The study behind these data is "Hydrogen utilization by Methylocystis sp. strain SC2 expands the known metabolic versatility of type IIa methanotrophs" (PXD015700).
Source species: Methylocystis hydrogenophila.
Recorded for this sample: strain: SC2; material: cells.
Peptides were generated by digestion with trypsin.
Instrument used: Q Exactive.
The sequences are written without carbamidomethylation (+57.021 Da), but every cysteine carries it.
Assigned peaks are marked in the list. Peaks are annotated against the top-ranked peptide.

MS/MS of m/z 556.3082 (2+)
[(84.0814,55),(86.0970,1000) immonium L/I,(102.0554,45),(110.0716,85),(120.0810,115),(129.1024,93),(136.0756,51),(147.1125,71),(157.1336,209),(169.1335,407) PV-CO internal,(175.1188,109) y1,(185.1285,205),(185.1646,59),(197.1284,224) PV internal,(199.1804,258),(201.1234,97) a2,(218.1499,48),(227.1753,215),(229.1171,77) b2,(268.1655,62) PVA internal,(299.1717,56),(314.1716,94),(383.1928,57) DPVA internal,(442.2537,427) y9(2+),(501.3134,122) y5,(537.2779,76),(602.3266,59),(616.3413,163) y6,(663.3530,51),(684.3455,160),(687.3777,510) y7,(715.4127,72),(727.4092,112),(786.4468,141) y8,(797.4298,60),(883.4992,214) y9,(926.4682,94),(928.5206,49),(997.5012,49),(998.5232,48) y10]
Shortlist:
  IDPVADALAAR (0.99)
Elemental formula: C48H82N14O16
Monoisotopic mass: 1110.6033 Da
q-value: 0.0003
Source protein: Response regulator (EHO51_03510, A0A3G8M1R5)
Protein positions: 87-97
Measured neutral mass: 1110.602 Da
Order taken from the database: A7-A10
Probably co-isolated: LAEIFAYQR, charge 2, m/z 555.80; its peaks: b2 185.1285, b3 314.1716, y4 537.2779, y5 684.3455, y6 797.4298, y7 926.4682